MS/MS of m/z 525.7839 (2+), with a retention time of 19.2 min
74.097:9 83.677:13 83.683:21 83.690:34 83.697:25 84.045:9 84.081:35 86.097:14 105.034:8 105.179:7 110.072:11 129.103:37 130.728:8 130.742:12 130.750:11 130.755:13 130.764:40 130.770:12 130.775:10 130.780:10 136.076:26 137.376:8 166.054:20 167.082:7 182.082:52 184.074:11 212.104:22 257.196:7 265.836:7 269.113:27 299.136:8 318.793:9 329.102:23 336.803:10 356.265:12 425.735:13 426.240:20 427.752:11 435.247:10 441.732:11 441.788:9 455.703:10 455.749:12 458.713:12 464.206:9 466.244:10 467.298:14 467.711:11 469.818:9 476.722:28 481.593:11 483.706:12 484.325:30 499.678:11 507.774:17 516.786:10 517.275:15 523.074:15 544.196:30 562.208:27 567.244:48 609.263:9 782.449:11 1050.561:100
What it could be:
1. KKVQPNSSY 99%
PTMs: none
Precursor error: +2.6 ppm
Protein: Cyclin-dependent kinase 5 activator 1 (CDK5R1, Q15078)
What each peak is: y1 182.082, y2 269.113, y5 567.244, b2 257.196, b3 356.265, b4 484.325, b7 782.449, b8^2 435.247, b4-17 467.298, b8-18^2 426.240, parent-18^2 516.786, parent-17^2 517.275, parent 1050.561, int. PNS 299.136, imm. Q-17 84.045, imm. K-17 84.081, imm. Y 136.076

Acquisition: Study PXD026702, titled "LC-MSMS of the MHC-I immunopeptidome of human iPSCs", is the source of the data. The sample originates from Homo sapiens. The peptides were analyzed without enzymatic digestion. MS instrument: Q Exactive HF.